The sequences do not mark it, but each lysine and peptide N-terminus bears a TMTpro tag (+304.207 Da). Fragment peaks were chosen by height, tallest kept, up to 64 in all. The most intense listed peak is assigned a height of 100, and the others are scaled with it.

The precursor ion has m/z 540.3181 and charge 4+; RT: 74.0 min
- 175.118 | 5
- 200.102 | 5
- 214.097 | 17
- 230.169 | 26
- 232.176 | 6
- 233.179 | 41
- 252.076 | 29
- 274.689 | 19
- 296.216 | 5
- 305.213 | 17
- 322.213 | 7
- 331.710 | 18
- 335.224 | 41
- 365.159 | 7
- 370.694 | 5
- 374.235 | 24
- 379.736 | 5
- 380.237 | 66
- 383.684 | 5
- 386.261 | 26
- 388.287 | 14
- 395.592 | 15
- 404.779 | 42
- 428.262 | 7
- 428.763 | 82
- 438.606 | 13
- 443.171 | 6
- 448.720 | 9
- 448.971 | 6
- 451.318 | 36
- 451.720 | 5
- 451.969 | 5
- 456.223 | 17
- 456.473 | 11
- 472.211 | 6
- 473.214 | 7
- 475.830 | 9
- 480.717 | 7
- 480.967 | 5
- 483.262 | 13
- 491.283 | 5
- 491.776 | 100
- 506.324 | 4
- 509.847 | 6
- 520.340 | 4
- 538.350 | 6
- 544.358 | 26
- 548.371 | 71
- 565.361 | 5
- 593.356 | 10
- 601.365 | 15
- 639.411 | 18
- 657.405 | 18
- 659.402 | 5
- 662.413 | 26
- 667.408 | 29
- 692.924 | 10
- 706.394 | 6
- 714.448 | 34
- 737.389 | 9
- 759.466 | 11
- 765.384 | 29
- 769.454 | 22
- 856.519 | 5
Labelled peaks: y2 at 548.371, b2²⁺ at 404.779, y1 at 451.318, b5-H3PO4²⁺ at 544.358, y4²⁺ at 374.235, y2²⁺ at 274.689, b7-H3PO4²⁺ at 657.405, whole tag at 305.213, b8-H3PO4²⁺ at 692.924, b4²⁺ at 509.847, b7²⁺ at 706.394, y3-NH3 at 659.402
What it could be:
1. AKPLS[Phospho]PEAQPK - 0.98
Molecular formula: C76[13C]21H164N17[15N]6O28P; Theoretical neutral mass: 2157.2380 Da; Error: +2.4 ppm; Matched intensity: 24%; Cleavages seen: 5 of 10; Order not fixed by the main ion series: A1-K2, P3-L4, S5-E7, A8-Q9

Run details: Experimental condition: fraction: 1. Digested with trypsin. Fragmentation was carried out by HCD.